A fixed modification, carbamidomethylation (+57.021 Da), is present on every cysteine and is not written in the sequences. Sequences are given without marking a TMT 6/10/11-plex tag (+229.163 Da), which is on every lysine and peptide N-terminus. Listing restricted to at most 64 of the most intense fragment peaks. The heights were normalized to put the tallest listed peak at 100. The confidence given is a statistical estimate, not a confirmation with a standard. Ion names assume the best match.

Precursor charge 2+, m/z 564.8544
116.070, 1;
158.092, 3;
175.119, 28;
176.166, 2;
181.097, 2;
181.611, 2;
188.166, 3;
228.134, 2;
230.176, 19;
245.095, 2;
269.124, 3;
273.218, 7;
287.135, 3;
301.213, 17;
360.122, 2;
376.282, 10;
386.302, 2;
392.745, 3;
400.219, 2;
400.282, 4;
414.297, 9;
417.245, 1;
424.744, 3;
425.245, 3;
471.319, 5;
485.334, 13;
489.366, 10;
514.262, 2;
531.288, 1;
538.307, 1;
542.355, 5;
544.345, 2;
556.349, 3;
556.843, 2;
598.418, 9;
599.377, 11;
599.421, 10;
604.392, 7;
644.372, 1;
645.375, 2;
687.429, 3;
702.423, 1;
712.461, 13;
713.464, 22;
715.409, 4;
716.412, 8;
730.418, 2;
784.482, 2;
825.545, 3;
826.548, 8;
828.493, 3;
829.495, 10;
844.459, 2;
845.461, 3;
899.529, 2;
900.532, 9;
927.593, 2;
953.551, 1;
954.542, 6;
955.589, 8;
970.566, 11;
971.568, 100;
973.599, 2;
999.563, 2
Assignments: y1 +R = 175.119 | y3 +LE = 417.245 | y4 +N = 531.288 | y5 +L = 644.372 | y6 +A = 715.409 | y7 +I = 828.493 | b5 = 712.461 | b6 +L = 825.545 | y1-NH3 = 158.092 | y2-NH3 = 287.135 | y3-NH3 = 400.219 | y4-NH3 = 514.262
Plausible peptides:
  AIALNLER (confidence 0.99)
PTMs: only the fixed ones
Molecular formula: C47[13C]4H90N13[15N]O14
Theoretical neutral mass: 1127.6865 Da
Precursor error: +6.8 ppm
Bonds covered: 7 of 7
Organism: Escherichia coli
Measured neutral mass: 1127.694 Da
Cleavage: one end was not made by the enzyme

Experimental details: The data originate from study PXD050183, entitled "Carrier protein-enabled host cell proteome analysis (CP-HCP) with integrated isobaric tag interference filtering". Source organism: Escherichia coli. Conditions of this sample: strain: DH5-alpha; material: cell lysate digest; medium: LB broth. The peptides result from digestion with trypsin. Setup: Orbitrap Fusion, HCD.